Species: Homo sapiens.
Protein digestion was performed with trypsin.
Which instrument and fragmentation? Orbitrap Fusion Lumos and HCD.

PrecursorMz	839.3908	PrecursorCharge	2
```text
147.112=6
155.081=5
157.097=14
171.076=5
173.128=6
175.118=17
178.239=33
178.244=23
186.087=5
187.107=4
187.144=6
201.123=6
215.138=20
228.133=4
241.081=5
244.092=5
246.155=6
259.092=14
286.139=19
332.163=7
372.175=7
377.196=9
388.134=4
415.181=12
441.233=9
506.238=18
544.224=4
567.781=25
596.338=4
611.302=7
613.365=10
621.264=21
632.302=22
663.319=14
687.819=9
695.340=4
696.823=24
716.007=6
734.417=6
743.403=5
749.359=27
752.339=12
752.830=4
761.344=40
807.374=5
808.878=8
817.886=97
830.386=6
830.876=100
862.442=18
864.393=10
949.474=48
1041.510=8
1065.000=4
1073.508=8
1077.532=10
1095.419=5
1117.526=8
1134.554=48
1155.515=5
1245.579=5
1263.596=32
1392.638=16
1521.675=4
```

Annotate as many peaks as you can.
175.118,y1+
246.155,y2+
377.196,y3+
506.238,y4+
621.264,y5+
749.359,y6+
862.442,y7+
949.474,y8+
1077.532,y9+
1134.554,y10+
567.781,y10++
1263.596,y11+
632.302,y11++
1392.638,y12+
696.823,y12++
1521.675,y13+
761.344,y13++
157.097,b1+
286.139,b2+
415.181,b3+
544.224,b4+
752.339,b13++
1117.526,y10-NH3+
1245.579,y11-H2O+
687.819,y12-H2O++
752.830,y13-NH3++
1155.515,b10-NH3+
830.386,prec-H2O++
830.876,prec-NH3++
173.128,internal SL-CO
186.087,internal GQ
201.123,internal SL
241.081,internal EE-H2O
259.092,internal EE
388.134,internal EEE

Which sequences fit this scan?
[Carbamyl]-LEEEGQSLKDEMAR
P(correct): 85%

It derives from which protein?
Glial fibrillary acidic protein (GFAP, P14136), residues 331 to 344.

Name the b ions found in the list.
b1, b2, b3, b4 and b13.

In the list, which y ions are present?
y1, y2, y3, y4, y5, y6, y7, y8, y9, y10, y11, y12 and y13.